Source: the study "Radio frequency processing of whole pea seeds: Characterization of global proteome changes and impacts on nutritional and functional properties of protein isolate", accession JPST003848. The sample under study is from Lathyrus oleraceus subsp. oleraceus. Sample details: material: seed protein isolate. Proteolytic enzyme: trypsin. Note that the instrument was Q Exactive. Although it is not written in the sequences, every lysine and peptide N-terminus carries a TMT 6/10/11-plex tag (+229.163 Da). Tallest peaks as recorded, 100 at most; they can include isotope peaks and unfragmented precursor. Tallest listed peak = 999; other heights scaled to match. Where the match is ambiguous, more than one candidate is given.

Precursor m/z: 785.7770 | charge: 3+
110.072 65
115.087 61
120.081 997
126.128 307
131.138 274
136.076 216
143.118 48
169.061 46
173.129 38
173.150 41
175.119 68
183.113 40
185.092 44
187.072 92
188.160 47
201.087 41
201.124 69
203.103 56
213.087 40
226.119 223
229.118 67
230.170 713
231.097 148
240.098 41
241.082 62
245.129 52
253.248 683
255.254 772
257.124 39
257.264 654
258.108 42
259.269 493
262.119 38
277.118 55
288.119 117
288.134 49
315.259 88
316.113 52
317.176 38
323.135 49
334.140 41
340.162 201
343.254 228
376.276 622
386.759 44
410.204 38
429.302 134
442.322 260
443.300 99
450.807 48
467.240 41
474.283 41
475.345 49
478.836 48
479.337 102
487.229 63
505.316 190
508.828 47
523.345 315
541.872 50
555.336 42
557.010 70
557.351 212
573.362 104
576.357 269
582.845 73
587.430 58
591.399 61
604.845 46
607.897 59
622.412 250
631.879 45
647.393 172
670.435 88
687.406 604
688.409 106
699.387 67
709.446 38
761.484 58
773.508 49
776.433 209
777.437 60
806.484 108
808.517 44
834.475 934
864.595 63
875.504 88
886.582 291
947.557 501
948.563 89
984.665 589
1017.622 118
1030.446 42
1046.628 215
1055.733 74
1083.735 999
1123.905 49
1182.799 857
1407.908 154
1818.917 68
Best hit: LVMNFLVTEGFVEAAEK (confidence 99%)
Mods: only the fixed ones
Calculated mass: 2354.2962 Da
Matched intensity: 41%
Organism: Pisum sativum
Observed mass: 2354.309 Da
Stretches of unproven order: T8-F11
Fragment assignments: y1 (376.28), y2 (505.32), y3 (576.36), y4 (647.39), y5 (776.43), y6 (875.50), b1 (343.25), b2 (442.32), b3 (573.36), b4 (687.41), b5 (834.48), b6 (947.56), b7 (1046.63), a1 (315.26), a5 (806.48), internal-TEG (288.12), internal-EGF (334.14), immonium F (120.08), tag ion (230.17), reporter ion (126.13), reporter ion (131.14), b4 13C (688.41), y5 13C (777.44), b6 13C (948.56)